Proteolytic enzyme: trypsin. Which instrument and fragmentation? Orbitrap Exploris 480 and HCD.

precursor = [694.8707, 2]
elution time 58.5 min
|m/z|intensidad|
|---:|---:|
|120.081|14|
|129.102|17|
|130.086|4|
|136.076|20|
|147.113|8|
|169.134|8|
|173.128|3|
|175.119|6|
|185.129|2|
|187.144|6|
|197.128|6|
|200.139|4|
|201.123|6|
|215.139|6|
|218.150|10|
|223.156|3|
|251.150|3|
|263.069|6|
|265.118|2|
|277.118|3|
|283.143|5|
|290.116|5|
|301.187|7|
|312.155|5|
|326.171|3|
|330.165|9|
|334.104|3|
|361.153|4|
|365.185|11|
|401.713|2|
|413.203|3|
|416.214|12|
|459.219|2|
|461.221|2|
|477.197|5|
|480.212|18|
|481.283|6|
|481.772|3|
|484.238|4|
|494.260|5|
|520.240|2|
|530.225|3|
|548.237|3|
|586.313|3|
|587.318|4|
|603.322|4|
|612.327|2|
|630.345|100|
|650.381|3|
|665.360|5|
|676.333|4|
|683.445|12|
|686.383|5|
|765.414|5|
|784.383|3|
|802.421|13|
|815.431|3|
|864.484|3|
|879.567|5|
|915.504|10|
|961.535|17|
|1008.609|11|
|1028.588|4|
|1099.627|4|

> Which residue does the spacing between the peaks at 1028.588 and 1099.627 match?
The gap equals 71.039 and corresponds to alanine (A), which has a residue mass of 71.037.

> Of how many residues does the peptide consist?
It has 12 residues.

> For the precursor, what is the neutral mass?
1387.727 Da, found by subtracting 1.00728 from the m/z and multiplying the difference by 2.

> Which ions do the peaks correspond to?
[(120.081, "imm(F)"), (802.421, "y6"), (915.504, "y7"), (175.119, "y1"), (665.360, "y5"), (290.116, "b3"), (361.153, "b4"), (1028.588, "y8"), (587.318, "b6"), (1099.627, "y9"), (401.713, "y6²⁺")]

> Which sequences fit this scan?
1. TGMALLHTLFER - 99%
Probably co-isolated: KLLLSGAPVEIPVDFKVEK/3 at m/z 694.75, with y1 147.113, b7 683.445, y6 765.414, y7 864.484, b9 879.567, y8 961.535, b10 1008.609